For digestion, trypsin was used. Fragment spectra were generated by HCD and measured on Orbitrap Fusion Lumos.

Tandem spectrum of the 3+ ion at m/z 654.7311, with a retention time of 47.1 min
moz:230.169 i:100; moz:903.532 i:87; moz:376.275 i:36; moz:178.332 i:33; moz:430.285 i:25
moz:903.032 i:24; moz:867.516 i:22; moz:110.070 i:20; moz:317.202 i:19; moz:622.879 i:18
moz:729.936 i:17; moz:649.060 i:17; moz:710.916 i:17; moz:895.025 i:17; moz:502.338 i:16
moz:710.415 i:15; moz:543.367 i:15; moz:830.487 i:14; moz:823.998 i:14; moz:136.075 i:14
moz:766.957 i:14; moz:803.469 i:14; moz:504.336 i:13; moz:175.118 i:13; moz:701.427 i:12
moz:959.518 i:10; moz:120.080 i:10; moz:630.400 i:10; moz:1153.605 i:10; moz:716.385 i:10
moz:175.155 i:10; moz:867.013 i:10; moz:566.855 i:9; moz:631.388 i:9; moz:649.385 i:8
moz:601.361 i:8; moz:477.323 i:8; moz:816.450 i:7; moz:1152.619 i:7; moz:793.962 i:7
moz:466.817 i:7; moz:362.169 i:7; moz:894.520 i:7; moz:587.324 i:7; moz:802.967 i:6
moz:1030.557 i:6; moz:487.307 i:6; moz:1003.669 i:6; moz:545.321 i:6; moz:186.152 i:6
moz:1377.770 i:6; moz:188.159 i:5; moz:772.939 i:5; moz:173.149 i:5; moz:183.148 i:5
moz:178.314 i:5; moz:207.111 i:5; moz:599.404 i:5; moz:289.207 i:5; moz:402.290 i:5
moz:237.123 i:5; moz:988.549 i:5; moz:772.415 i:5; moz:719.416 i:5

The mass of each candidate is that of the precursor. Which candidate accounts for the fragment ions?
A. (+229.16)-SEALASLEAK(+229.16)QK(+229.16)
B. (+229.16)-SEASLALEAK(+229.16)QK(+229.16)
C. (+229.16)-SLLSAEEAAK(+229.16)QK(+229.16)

Final answer: C, (+229.16)-SLLSAEEAAK(+229.16)QK(+229.16).

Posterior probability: 0.99
Peak annotations: 230.169 (whole tag) | 376.275 (y1+) | 430.285 (b2+) | 317.202 (b1+) | 729.936 (b10++) | 649.060 (prec-NH3+++) | 710.916 (y9++ iso1) | 502.338 (y5++) | 710.415 (y9++) | 543.367 (b3+) | 830.487 (b6+) | 766.957 (y10++) | 504.336 (y2+) | 701.427 (b5+) | 959.518 (b7+) | 630.400 (b4+) | 566.855 (y6++) | 631.388 (y7++) | 793.962 (b11++) | 466.817 (y4++) | 1030.557 (b8+) | 487.307 (y2-NH3+) | 1003.669 (y5+) | 289.207 (a1+) | 402.290 (a2+)